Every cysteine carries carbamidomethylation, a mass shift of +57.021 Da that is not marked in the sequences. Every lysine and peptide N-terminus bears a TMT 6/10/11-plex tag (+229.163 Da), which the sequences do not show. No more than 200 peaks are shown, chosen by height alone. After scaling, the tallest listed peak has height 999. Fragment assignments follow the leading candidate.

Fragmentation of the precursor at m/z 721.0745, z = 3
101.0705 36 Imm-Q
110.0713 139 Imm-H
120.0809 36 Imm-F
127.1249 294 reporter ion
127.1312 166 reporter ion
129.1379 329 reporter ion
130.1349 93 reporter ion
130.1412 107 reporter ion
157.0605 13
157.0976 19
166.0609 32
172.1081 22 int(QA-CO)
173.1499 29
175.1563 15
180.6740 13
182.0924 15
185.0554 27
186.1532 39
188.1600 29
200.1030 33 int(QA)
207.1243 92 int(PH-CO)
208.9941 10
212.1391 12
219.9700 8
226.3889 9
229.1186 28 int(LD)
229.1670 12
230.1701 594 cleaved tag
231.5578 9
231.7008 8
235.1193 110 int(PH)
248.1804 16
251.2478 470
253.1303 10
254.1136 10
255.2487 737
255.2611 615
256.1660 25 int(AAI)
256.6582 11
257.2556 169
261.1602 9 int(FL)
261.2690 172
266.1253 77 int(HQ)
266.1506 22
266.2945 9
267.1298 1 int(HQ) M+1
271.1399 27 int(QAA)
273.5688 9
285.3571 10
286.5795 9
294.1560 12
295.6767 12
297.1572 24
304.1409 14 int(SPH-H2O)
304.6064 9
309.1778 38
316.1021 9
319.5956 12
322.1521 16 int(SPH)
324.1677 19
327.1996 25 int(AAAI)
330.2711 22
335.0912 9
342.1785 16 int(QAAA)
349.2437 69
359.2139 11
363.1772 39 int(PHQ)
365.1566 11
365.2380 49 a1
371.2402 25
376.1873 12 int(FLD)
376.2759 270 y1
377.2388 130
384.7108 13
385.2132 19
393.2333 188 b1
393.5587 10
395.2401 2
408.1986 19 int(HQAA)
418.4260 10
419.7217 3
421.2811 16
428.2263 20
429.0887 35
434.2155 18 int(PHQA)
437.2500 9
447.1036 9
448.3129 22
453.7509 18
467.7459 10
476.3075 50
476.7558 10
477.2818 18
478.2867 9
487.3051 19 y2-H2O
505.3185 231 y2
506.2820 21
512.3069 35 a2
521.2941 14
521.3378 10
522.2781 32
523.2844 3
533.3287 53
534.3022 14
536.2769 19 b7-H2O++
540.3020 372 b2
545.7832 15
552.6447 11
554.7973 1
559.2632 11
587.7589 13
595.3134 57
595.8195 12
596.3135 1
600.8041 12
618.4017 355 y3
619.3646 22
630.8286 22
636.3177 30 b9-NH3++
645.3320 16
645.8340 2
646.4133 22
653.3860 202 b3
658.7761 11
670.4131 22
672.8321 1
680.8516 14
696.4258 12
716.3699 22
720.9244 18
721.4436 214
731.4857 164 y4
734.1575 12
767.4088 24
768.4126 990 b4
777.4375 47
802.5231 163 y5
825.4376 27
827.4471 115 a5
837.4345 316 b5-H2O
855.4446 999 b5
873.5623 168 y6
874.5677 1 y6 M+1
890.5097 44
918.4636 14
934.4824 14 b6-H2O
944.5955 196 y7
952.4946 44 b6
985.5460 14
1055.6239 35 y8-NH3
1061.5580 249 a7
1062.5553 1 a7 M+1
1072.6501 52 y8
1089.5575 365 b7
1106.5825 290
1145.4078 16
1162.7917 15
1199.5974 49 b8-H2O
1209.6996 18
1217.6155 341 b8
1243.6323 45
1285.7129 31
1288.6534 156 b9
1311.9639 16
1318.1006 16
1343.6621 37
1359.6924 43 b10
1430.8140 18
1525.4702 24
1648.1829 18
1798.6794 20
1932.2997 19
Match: YFLDSPHQAAAILEK
Estimated confidence: 99%
Modified residues: only the fixed ones
Chemical formula: C95[13C]8H159N21[15N]2O27
Share of listed intensity explained: 65%
Organism: Cyprinodon variegatus
Residues whose order the peaks leave open: none

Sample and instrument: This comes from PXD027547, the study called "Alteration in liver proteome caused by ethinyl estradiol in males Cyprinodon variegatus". Sample organism: Cyprinodon variegatus. Recorded for this sample: run type: fraction series; material: liver; sex: male; TMT mix: 5 ethinyl estradiol 100 ng/L pools and 5 solvent control (DMSO) pools; time: 7 days exposure. Digestion was done with trypsin. Instrument: LTQ Orbitrap Elite.